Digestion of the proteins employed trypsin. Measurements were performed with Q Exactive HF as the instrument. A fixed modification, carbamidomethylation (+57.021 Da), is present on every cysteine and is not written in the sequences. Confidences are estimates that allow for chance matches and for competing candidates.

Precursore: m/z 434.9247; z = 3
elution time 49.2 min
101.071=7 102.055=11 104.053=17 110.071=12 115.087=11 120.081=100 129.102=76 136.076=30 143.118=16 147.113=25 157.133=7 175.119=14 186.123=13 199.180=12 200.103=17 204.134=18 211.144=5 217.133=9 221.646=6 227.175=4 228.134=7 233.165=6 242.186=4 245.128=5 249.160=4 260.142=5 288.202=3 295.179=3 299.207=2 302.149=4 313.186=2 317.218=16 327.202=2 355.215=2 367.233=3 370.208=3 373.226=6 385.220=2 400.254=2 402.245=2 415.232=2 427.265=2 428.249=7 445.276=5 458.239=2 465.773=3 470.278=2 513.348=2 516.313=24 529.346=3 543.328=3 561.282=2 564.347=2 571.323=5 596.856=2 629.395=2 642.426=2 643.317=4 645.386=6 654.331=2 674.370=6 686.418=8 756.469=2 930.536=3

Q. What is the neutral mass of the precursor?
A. Mass (neutral) 1301.752 Da, computed as (m/z − 1.00728) × 3.

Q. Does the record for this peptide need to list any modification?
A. No, nothing to report.

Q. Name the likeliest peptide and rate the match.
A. MKIPFGIAQIGK [99%]

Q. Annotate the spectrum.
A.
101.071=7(imm Q) 102.055=11(?) 104.053=17(imm M) 110.071=12(?) 115.087=11(?) 120.081=100(imm F) 129.102=76(y1-H2O) 136.076=30(?) 143.118=16(?) 147.113=25(y1) 157.133=7(?) 175.119=14(?) 186.123=13(y2-H2O) 199.180=12(?) 200.103=17(internal AQ) 204.134=18(y2) 211.144=5(internal IP) 217.133=9(internal PF-CO) 221.646=6(?) 227.175=4(?) 228.134=7(?) 233.165=6(?) 242.186=4(internal KI) 245.128=5(internal PF) 249.160=4(?) 260.142=5(b2) 288.202=3(?) 295.179=3(?) 299.207=2(y3-H2O) 302.149=4(internal PFG) 313.186=2(internal IAQ) 317.218=16(y3) 327.202=2(?) 355.215=2(b3-H2O) 367.233=3(?) 370.208=3(internal GIAQ) 373.226=6(b3) 385.220=2(b7-H2O++) 400.254=2(?) 402.245=2(?) 415.232=2(internal IPFG) 427.265=2(y4-H2O) 428.249=7(y4-NH3) 445.276=5(y4) 458.239=2(?) 465.773=3(y9++) 470.278=2(b4) 513.348=2(?) 516.313=24(y5) 529.346=3(?) 543.328=3(?) 561.282=2(?) 564.347=2(?) 571.323=5(?) 596.856=2(?) 629.395=2(y6) 642.426=2(?) 643.317=4(?) 645.386=6(?) 654.331=2(?) 674.370=6(b6) 686.418=8(y7) 756.469=2(?) 930.536=3(y9)

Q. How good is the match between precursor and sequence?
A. Theoretical m/z 434.9249; mass error -0.5 ppm.

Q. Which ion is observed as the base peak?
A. m/z 120.081: imm F, the immonium ion of phenylalanine.

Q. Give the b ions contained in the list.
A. b2, b3, b4 and b6.

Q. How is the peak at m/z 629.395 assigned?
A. m/z 629.395 corresponds to y6, i.e. the last 6 residues (IAQIGK), charge 1+.